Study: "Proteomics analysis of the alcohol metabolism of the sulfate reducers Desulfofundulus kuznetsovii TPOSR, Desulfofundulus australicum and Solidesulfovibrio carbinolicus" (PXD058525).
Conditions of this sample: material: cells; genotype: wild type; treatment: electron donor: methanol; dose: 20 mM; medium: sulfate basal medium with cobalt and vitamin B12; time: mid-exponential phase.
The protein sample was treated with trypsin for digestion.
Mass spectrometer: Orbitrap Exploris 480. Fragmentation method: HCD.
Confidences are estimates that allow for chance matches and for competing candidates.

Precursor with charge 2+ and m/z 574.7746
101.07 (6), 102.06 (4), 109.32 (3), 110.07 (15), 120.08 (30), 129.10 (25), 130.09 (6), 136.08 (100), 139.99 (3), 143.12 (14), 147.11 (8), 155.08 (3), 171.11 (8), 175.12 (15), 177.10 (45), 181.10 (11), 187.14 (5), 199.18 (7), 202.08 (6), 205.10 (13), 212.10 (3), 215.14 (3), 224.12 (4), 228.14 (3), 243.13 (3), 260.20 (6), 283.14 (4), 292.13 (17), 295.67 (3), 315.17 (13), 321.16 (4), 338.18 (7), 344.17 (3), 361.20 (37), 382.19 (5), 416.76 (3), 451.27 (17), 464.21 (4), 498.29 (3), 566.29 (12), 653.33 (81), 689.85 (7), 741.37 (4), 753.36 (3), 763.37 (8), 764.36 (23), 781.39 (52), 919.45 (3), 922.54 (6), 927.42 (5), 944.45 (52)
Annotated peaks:
101.07  immonium Q
120.08  immonium F
136.08  immonium Y
175.12  y1
177.10  a2
205.10  b2
292.13  internal YQ
321.16  y2-17
338.18  y2
382.19  y6-18(2+)
451.27  y3
464.21  y7-17(2+)
566.29  y4
653.33  y5
763.37  y6-18
764.36  y6-17
781.39  y6
927.42  y7-17
944.45  y7
Sequences that fit:
1. GFYQSDIYR (very strong, 99%)
Mods: none
Chemical formula: C53H73N13O16
Theoretical neutral mass: 1147.5298 Da
Intensity explained: 68%
Backbone bonds with an ion: 7 of 8
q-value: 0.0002
From protein: Response regulator (C3Y92_03240, A0A4P6HMI4)
Location: 266-274
Neutral mass: 1147.535 Da
Order taken from the database: G1-F2